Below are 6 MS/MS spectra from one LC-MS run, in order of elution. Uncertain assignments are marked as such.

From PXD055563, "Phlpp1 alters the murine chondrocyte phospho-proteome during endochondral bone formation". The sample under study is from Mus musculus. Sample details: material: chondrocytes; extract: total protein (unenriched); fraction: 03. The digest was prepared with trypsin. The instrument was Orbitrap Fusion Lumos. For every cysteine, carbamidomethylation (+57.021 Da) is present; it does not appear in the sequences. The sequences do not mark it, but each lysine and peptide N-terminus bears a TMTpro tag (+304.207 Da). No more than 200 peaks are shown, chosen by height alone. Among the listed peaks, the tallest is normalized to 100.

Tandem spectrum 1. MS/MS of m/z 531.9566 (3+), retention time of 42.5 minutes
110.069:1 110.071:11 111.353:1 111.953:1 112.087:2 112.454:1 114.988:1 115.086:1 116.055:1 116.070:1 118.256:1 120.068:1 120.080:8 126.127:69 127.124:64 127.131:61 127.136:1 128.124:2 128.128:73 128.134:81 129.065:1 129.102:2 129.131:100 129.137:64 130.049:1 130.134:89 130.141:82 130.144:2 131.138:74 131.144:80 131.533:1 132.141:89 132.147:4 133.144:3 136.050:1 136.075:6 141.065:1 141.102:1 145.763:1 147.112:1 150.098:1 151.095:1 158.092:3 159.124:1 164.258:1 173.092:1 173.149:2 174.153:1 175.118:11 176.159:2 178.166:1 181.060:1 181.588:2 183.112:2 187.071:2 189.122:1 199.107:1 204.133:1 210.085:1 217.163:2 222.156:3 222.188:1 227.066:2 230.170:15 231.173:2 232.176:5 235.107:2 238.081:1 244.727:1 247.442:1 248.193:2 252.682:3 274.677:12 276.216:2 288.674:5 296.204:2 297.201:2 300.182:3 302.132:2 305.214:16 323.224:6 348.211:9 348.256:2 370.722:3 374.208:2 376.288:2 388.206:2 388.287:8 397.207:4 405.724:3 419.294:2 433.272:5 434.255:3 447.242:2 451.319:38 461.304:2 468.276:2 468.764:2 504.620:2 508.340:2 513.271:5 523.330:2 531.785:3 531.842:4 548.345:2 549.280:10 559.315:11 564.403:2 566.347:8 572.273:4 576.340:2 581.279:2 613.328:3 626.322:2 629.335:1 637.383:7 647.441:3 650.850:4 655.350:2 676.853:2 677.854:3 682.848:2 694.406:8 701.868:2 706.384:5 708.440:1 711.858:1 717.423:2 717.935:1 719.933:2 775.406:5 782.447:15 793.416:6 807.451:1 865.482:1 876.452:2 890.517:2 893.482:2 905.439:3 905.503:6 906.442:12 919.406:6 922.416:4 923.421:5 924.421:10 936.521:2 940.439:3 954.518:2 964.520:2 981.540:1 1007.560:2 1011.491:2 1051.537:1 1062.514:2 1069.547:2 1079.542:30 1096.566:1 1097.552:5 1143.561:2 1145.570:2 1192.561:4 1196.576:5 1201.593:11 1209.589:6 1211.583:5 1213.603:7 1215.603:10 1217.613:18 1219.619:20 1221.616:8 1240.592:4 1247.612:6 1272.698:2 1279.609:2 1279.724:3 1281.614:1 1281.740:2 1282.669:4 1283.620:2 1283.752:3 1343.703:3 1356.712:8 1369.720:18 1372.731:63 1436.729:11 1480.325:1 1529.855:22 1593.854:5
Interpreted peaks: reporter ion at 129.131 | reporter ion at 130.134 | reporter ion at 132.141 | reporter ion at 130.141 | reporter ion at 128.134 | reporter ion at 131.144 | reporter ion at 131.138 | reporter ion at 128.128 | reporter ion at 126.127 | reporter ion at 127.124 | reporter ion at 129.137 | reporter ion at 127.131 | y1 at 451.319 | b7-CH4SO at 1079.542 | intact tag at 305.214 | b2-NH3 at 559.315 | y2 at 566.347 | immonium F at 120.080 | y3 at 637.383 | b4-NH3 at 793.416 | p at 1593.854 | b2++ at 288.674 | b3-NH3 at 706.384 | b4-NH3++ at 397.207 | reporter ion at 132.147 | b7++ at 572.273 | reporter ion at 133.144 | b4++ at 405.724 | a2 at 548.345 | reporter ion at 128.124 | b6-CH4SO at 964.520 | b5-CH4SO at 893.482 | y6-CH4SO at 954.518 | y7-CH4SO at 1069.547 | b2 at 576.340 | reporter ion at 130.144 | immonium R-NH3 at 112.087 | b6-NH3 at 1011.491 | y5-CH4SO at 807.451 | reporter ion at 127.136
Best match: RDFSM(+15.99)ADK (prob. 0.75)
Observed mass: 1592.848 Da

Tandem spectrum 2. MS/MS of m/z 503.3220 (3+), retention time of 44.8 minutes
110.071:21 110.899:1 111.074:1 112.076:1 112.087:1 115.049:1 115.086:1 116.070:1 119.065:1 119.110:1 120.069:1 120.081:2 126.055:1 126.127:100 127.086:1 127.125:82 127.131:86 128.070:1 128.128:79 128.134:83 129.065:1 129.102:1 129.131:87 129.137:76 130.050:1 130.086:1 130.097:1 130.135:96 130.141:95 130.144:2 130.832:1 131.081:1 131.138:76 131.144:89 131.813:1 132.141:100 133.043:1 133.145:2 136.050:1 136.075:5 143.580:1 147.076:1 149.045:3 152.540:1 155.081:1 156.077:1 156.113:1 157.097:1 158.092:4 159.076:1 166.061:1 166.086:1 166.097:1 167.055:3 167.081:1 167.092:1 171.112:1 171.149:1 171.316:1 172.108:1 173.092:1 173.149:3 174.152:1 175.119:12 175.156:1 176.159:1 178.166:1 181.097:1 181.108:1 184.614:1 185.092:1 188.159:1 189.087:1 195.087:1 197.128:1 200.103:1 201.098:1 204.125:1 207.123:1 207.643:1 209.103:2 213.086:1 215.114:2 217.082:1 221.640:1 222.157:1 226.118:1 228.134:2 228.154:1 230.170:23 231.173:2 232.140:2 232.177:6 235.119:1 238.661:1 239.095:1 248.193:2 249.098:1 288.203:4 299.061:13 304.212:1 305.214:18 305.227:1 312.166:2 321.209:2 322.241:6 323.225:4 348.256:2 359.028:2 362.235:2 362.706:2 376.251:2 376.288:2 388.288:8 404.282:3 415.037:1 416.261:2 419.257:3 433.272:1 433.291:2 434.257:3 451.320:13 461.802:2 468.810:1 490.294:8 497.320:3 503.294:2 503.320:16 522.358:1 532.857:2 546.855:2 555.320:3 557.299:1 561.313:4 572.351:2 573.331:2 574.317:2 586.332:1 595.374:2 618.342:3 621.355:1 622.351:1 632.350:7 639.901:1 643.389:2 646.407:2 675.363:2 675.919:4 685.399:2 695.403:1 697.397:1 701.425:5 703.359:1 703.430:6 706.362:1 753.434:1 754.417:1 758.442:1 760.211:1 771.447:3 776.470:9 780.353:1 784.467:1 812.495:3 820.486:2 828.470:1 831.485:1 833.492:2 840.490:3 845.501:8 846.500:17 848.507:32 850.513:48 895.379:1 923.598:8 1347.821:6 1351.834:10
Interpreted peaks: reporter ion at 132.141 | reporter ion at 126.127 | reporter ion at 130.135 | reporter ion at 130.141 | reporter ion at 131.144 | reporter ion at 129.131 | reporter ion at 127.131 | reporter ion at 128.134 | reporter ion at 127.125 | reporter ion at 128.128 | reporter ion at 131.138 | reporter ion at 129.137 | intact tag at 305.214 | p+++ at 503.320 | y1 at 175.119 | y1-NH3 at 158.092 | b4++ at 497.320 | y8 at 771.447 | y6-NH3 at 555.320 | y7 at 643.389 | y6 at 572.351 | b5++ at 546.855 | reporter ion at 130.144 | y2-NH3 at 215.114 | reporter ion at 133.145 | y4 at 416.261 | y2 at 232.140 | b2++ at 433.291 | b3++ at 468.810 | immonium R-NH3 at 112.087 | y8-NH3 at 754.417
Best match: KQAGVAIGR (prob. 0.85)
Mods: only the fixed ones; Calculated mass: 1506.9491 Da; Observed mass: 1506.944 Da

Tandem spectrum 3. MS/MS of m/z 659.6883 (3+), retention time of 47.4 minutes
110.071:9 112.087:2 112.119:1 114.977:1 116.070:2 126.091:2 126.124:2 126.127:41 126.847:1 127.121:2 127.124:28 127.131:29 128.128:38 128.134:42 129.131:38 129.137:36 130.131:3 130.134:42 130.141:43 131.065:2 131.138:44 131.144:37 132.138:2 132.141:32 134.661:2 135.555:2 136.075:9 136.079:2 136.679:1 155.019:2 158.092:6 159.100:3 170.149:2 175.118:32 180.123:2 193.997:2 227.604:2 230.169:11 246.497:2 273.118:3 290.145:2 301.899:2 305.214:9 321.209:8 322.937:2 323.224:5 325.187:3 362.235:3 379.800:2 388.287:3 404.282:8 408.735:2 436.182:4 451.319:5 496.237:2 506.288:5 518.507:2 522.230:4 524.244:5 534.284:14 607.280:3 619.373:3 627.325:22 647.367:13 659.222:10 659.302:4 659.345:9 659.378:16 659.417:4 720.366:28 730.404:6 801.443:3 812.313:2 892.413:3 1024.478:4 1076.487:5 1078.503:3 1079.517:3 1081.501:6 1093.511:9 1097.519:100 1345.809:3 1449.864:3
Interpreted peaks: -
Best match: unknown
Observed mass: 1976.043 Da

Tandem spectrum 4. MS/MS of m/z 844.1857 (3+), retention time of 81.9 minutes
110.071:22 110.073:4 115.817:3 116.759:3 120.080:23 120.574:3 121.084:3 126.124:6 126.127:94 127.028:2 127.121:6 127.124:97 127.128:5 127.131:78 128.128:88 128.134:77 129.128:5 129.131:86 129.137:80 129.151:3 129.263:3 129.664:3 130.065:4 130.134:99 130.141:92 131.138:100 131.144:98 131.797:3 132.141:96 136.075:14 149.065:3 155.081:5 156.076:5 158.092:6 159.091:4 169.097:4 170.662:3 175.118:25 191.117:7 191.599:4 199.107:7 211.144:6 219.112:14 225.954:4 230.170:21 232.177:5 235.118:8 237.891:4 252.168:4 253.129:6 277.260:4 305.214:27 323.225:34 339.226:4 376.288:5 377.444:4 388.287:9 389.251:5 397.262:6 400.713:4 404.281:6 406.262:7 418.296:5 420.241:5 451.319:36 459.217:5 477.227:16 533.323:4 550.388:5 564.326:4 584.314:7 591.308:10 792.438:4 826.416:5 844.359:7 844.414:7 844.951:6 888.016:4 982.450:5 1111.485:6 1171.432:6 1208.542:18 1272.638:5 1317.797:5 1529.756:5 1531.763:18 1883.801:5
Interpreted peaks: -
Best match: unidentified
Observed mass: 2529.535 Da

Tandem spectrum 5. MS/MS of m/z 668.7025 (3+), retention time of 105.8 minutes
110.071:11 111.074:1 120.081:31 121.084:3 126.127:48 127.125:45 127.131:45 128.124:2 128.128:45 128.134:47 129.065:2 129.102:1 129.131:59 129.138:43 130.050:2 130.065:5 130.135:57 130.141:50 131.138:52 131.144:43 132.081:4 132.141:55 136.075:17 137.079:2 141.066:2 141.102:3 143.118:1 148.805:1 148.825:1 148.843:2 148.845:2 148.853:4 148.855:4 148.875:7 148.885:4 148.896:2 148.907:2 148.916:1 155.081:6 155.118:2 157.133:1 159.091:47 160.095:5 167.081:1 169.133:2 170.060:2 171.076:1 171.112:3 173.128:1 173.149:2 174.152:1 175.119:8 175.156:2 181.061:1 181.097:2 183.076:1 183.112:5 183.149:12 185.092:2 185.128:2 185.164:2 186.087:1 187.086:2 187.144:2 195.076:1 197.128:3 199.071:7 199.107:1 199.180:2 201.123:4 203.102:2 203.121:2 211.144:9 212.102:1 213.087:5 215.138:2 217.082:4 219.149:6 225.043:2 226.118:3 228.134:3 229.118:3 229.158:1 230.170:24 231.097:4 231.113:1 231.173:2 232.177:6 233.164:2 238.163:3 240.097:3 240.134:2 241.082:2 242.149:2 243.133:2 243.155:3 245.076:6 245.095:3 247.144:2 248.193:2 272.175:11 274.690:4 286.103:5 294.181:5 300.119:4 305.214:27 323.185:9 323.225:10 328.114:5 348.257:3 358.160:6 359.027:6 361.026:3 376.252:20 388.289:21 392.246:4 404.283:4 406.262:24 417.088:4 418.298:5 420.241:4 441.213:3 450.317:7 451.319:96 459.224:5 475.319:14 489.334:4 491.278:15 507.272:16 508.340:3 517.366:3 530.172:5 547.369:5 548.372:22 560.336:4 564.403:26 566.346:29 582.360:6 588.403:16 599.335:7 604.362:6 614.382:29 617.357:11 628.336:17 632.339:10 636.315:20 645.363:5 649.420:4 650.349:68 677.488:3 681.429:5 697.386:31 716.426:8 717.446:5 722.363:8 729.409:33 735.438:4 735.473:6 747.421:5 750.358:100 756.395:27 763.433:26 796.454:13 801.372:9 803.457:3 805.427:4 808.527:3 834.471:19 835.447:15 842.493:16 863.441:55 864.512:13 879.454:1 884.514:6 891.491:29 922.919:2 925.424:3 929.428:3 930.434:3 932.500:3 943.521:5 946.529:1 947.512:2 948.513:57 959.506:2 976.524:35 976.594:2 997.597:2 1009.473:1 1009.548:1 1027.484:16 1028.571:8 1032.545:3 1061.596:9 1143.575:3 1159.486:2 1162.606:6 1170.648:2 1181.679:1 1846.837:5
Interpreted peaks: -
Best match: no peptide assigned
Observed mass: 2003.086 Da

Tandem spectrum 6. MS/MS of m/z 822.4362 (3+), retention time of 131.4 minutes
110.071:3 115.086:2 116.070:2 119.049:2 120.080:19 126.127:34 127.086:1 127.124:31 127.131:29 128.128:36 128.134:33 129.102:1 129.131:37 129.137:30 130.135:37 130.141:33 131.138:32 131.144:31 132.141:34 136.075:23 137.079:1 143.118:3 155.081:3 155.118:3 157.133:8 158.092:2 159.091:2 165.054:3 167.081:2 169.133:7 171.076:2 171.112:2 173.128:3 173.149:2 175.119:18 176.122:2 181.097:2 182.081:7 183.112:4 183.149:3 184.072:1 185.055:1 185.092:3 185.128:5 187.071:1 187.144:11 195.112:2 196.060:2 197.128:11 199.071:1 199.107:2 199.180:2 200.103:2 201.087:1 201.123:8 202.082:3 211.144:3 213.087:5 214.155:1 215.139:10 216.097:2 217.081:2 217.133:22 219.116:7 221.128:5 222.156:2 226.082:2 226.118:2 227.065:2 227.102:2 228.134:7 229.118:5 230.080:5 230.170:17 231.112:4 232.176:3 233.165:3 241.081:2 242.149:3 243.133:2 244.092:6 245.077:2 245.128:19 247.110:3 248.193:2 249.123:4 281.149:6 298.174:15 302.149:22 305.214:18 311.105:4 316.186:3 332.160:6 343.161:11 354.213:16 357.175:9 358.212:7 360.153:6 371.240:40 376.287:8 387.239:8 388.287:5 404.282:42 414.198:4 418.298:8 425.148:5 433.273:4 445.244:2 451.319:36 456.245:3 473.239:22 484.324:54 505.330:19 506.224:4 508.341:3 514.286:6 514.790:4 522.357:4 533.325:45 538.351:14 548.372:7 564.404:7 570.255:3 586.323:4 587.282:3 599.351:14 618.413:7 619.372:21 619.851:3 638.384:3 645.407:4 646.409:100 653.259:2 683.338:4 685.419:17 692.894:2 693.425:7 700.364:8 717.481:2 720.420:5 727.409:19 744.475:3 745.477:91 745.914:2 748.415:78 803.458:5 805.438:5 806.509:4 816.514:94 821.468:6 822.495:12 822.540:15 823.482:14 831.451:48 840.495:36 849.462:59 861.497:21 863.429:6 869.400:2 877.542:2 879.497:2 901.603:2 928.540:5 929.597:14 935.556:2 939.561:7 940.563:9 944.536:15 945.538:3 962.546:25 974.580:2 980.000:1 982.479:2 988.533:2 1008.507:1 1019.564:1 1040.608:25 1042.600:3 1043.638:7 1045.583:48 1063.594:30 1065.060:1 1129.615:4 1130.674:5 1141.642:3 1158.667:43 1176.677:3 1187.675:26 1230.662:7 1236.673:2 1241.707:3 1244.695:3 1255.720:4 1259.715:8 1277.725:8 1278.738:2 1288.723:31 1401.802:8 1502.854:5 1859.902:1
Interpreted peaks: -
Best match: no peptide assigned
Observed mass: 2464.287 Da
Seems to contain ions of: VTNETLTLTFTVLQDIPVR (3+), giving y1 at 175.119 | y3 at 371.240 | y4 at 484.324 | b2 at 505.330 | y5 at 599.351 | b3 at 619.372 | y6 at 727.409 | b4 at 748.415 | y7 at 840.495 | b5 at 849.462 | y8 at 939.561 | b6 at 962.546 | y9 at 1040.608 | b7 at 1063.594 | b8 at 1176.677 | y10 at 1187.675 | b9 at 1277.725 | y11 at 1288.723 | y12 at 1401.802 | y13 at 1502.854